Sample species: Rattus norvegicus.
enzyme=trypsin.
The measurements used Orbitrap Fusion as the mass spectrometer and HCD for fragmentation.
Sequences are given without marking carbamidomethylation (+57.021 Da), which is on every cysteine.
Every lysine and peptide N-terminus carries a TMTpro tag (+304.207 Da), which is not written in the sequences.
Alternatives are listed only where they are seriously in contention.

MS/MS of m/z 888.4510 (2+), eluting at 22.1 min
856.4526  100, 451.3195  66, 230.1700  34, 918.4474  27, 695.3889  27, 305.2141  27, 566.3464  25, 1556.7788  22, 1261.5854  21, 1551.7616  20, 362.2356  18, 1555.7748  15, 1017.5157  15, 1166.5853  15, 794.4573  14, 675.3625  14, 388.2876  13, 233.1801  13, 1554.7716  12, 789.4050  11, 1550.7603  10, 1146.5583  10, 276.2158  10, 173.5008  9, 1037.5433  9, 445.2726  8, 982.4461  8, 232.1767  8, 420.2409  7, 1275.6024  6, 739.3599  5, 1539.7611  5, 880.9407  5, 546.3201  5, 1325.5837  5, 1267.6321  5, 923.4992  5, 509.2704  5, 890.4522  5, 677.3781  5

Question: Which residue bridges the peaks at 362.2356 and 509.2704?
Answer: The observed gap, 147.0348, agrees with the residue mass of methionine (M) with oxidation, 147.0354.

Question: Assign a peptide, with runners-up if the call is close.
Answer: GM[Oxidation]TENEVEDK
Estimated probability: 0.99
Other contenders: n/a

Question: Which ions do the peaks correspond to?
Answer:
* 451.32 = y1
* 566.35 = y2
* 695.39 = y3
* 794.46 = y4
* 923.50 = y5
* 1037.54 = y6
* 1166.59 = y7
* 1267.63 = y8
* 362.24 = b1
* 509.27 = b2
* 739.36 = b4
* 982.45 = b6
* 1325.58 = b9
* 677.38 = y3-H2O
* 445.27 = b2-CH4SO
* 546.32 = b3-CH4SO
* 675.36 = b4-CH4SO
* 789.41 = b5-CH4SO
* 918.45 = b6-CH4SO
* 1017.52 = b7-CH4SO
* 1146.56 = b8-CH4SO
* 1261.59 = b9-CH4SO
* 856.45 = parent-CH4SO(2+)
* 305.21 = tag ion

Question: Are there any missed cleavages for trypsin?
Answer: Missed sites: 0.

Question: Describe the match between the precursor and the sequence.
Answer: With a calculated m/z of 888.4525, the error comes to -1.7 ppm.

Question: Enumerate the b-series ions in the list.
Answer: b1, b2, b4, b6 and b9.